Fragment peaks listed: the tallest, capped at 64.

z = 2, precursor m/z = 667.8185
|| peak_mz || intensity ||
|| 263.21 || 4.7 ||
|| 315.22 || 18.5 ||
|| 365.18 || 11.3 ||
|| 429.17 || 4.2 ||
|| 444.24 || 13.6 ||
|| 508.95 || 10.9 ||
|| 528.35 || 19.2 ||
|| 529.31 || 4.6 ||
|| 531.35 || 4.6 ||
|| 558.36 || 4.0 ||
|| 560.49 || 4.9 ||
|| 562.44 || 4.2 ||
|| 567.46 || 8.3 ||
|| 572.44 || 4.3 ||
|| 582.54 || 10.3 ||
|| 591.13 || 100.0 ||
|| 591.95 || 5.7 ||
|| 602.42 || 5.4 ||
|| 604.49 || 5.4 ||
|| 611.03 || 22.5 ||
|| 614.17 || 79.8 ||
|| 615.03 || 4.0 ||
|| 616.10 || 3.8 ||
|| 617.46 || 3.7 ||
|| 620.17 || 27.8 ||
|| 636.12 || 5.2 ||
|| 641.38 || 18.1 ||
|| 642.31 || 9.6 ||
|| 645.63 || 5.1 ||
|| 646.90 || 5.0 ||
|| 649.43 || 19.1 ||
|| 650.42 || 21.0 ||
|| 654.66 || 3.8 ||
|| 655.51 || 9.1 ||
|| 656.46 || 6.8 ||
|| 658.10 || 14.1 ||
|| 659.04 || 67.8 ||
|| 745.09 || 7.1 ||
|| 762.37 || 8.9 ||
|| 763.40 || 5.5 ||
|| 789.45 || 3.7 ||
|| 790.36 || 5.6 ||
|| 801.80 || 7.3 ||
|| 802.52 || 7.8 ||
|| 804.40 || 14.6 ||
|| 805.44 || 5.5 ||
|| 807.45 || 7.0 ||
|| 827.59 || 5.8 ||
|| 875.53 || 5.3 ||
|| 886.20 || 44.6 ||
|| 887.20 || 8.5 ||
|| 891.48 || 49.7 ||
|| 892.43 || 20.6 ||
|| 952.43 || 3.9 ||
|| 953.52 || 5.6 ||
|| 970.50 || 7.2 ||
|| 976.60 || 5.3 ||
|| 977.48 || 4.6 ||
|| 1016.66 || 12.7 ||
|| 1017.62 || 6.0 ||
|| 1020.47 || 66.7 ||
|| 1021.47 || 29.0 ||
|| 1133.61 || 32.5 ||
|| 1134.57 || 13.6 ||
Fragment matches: precursor-H2O++ 659.04 | y8 1020.47 | y7 891.48 | y9 1133.61 | y8 13C 1021.47 | y10++ 611.03 | y7 13C 892.43 | y4 528.35 | b3 315.22 | y5 641.38 | y6 804.40 | y9 13C 1134.57 | b4 444.24 | y3 365.18 | y5 13C 642.31 | y9++ 567.46 | b8 970.50 | b7 807.45 | b7-NH3 790.36 | b8-NH3 953.52 | y6 13C 805.44 | y4 13C 529.31 | b5 531.35 | b8-H2O 952.43 | b7-H2O 789.45
Putative peptide: NSLESYIYSMK (0.99)
Mods: none; Molecular formula: C59H91N13O20S; Calculated mass: 1333.6224 Da; Mass error: +0.0 ppm; Explained intensity: 48%; Backbone bonds with an ion: 8 of 10; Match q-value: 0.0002; Taxon: Ceratopteris richardii; Order taken from the database: S9-K11

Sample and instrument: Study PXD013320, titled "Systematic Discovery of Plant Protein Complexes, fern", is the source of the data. Sample source (organism): Ceratopteris richardii. Conditions of this sample: run type: fraction series; material: frond extract; extract: native extract, size exclusion chromatography. Proteolytic enzyme: trypsin. Analysis was carried out on Orbitrap Fusion. The fragment scans are low resolution (about ±0.5 m/z).